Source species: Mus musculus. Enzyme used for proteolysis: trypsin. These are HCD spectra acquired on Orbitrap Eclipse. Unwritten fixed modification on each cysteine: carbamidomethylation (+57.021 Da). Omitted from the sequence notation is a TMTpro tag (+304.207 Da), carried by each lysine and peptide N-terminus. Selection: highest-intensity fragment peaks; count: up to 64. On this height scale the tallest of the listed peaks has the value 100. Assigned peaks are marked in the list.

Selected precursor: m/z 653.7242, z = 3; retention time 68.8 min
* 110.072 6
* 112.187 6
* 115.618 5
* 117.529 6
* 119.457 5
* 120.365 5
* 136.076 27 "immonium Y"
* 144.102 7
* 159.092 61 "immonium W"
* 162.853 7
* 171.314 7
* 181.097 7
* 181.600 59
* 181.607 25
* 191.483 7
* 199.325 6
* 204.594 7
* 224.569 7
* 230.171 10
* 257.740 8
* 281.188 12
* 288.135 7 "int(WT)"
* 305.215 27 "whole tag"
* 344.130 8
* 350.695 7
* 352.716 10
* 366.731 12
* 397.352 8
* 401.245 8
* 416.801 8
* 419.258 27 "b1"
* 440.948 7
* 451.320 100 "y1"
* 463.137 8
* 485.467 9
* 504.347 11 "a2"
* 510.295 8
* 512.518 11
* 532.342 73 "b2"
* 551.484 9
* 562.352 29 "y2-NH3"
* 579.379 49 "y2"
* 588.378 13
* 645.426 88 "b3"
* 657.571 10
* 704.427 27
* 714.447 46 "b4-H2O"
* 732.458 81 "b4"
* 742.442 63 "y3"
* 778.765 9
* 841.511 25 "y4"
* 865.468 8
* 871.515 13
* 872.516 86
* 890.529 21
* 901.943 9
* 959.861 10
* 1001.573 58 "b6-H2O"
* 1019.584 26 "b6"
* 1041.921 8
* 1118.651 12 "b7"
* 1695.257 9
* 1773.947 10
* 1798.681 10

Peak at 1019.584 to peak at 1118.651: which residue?
The gap amounts to 99.067; the matching residue is valine (V) at residue mass 99.068.

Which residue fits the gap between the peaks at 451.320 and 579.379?
The distance between the peaks is 128.059, which fits the residue mass of glutamine (Q), 128.059.

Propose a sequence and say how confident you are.
NILSWTVVYQK
Confidence: confident
Alternatives: n/a

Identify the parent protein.
Alpha-galactosidase A (Gla, P51569), residues 241 to 251.